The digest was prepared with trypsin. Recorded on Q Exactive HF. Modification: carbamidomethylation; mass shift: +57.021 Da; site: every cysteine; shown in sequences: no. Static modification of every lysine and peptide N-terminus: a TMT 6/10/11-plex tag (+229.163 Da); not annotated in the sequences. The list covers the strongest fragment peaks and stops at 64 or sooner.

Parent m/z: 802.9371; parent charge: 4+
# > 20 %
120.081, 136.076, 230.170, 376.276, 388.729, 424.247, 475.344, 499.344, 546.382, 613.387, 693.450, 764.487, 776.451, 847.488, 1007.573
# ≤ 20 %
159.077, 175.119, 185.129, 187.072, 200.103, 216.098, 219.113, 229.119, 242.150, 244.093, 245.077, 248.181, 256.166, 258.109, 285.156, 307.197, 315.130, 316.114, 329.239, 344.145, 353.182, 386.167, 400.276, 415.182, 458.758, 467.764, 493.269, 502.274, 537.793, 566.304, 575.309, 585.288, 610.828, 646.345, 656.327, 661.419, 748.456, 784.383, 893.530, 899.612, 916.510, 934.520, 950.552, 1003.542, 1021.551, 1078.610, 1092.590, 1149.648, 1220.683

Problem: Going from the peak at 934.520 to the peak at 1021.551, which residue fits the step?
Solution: Taking the difference yields 87.031, in agreement with serine (S), residue mass 87.032.

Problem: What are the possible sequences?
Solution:
1. VAVNYASSAGAADEVVAAIAAAGGEAFAVK: 99%

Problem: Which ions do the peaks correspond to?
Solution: 120.081 imm. F; 136.076 imm. Y; 159.077 int(AS); 185.129 int(AI); 187.072 int(AD); 200.103 int(AGA); 216.098 int(SAG); 219.113 int(AF); 229.119 int(EV); 230.170 cleaved tag; 242.150 int(VAA); 244.093 int(GGE); 245.077 int(DE); 256.166 int(AAI); 258.109 int(AAD); 285.156 int(AVN); 315.130 int(GAAD); 316.114 int(ADE); 329.239 b1; 344.145 int(DEV); 376.276 y1; 400.276 b2; 415.182 int(ADEV); 475.344 y2; 499.344 b3; 546.382 y3; 613.387 b4; 693.450 y4; 748.456 a5; 764.487 y5; 776.451 b5; 847.488 b6; 893.530 y6; 916.510 b7-H2O; 934.520 b7; 950.552 y7; 1003.542 b8-H2O; 1007.573 y8; 1021.551 b8; 1078.610 y9; 1092.590 b9; 1149.648 y10; 1220.683 y11

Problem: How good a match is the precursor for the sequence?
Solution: The error is +0.4 ppm, given a calculated m/z of 802.9368.